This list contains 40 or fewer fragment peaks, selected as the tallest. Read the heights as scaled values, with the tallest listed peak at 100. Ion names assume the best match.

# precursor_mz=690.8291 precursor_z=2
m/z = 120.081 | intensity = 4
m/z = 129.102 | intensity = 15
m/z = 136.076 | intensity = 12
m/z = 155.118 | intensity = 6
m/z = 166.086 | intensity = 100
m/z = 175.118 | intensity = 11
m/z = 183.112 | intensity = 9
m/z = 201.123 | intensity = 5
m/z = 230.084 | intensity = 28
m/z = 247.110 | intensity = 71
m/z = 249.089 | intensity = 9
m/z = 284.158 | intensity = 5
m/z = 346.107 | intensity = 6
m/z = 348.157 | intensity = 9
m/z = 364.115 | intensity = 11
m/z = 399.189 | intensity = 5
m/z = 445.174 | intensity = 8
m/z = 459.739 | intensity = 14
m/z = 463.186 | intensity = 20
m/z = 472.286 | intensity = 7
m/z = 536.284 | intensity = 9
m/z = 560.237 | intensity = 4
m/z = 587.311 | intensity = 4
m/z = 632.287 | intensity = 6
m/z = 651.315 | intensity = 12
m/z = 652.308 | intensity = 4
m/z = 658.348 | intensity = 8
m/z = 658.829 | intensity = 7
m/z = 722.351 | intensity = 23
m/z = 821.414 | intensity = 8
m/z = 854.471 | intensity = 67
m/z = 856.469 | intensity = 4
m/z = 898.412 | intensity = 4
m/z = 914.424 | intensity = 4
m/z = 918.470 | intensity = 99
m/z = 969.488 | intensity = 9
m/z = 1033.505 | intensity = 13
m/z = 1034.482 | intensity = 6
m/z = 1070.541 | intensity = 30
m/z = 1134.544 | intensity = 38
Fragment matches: 918.470: y8, 247.110: b2, 854.471: y8-CH4SO, 1134.544: y10, 1070.541: y10-CH4SO, 722.351: y6, 463.186: b4, 459.739: y8 2+, 1033.505: y9, 651.315: y5, 364.115: int(M[Oxidation]TD), 175.118: y1, 348.157: b3, 536.284: y4, 183.112: b2-CH4SO, 249.089: int(M[Oxidation]T), 445.174: b4-H2O, 821.414: y7, 658.348: y6-CH4SO, 658.829: precursor-CH4SO 2+, 472.286: y4-CH4SO, 632.287: y11-H2O 2+, 346.107: int(M[Oxidation]TD-H2O), 284.158: b3-CH4SO, 399.189: b4-CH4SO, 560.237: b5, 587.311: y5-CH4SO
Candidates:
1. VM[Oxidation]TDPVADM[Oxidation]LTR 0.99
Formula: C56H97N15O21S2
Monoisotopic mass: 1379.6425 Da
Mass error: +0.8 ppm
Explained intensity: 72%
Cleavages seen: 8 of 11
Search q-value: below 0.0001
Protein: Small ribosomal subunit protein uS8 (rpsH, A0ABM5M3R0)
Position in protein: 2-13
Order taken from the database: V1-M2, M9-T11

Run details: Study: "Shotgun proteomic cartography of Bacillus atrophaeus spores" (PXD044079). Sampled organism(s): Bacillus atrophaeus ATCC 9372. Sample details: strain: ATCC 9372; material: spores; extract: SDS-PAGE single band, trypsin digest. Proteolytic enzyme: trypsin. What were the spectra measured on? Q Exactive HF.